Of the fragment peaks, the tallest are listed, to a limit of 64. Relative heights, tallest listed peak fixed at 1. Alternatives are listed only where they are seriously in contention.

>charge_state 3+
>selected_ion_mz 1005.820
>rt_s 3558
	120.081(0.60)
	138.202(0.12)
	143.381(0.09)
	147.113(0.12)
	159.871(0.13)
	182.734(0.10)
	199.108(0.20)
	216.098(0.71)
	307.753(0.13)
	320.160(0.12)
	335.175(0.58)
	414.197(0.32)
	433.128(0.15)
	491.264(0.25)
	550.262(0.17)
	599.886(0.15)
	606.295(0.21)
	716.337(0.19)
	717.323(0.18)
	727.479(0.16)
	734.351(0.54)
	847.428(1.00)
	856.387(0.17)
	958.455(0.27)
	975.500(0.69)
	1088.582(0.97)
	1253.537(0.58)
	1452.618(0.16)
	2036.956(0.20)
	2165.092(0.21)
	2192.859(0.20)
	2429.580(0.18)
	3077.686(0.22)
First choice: SQPTPGYFTDDQTLDFLLQIQDGVGMK picked at isotope +1 - 0.90
Monoisotopic mass: 3013.4379 Da
Matched intensity: 70%
Annotation: 120.081: F immonium; 147.113: y1; 199.108: internal PT; 216.098: b2; 335.175: y3; 414.197: b4; 491.264: y5; 550.262: b6-H2O; 606.295: y6; 716.337: y7-H2O; 717.323: y7-NH3; 734.351: y7; 847.428: y8; 958.455: y9-NH3; 975.500: y9; 1088.582: y10

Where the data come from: Species sampled: Homo sapiens. The peptides result from digestion with trypsin. The technique used to fragment the peptides was HCD.